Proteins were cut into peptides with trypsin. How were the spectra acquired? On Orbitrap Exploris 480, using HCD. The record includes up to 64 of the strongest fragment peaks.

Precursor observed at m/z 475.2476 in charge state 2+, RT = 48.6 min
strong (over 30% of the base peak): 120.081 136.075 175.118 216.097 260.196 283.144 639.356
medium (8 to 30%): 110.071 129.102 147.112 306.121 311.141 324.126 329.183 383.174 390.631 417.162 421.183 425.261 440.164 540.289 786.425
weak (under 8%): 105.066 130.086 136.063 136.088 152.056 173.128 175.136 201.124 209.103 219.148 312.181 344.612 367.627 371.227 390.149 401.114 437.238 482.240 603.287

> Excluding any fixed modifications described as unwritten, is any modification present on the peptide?
No modification to report.

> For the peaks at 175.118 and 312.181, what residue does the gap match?
Gap 137.063: histidine (H), residue mass 137.059.

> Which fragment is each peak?
175.12 is y1; 312.18 is y2; 425.26 is y3; 540.29 is y4; 639.36 is y5; 786.43 is y6; 311.14 is b2; 283.14 is a2; 110.07 is immonium H; 120.08 is immonium F; 136.08 is immonium Y

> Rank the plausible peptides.
YFVDLHR
Reliability: 0.99

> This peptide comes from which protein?
Nitroreductase family protein (FMN dependent) (Rmet_3717, Q1LGY7), residues 126 to 132.

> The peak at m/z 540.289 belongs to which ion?
For m/z 540.289, the assignment is y4: the last 4 residues (DLHR), charge 1+.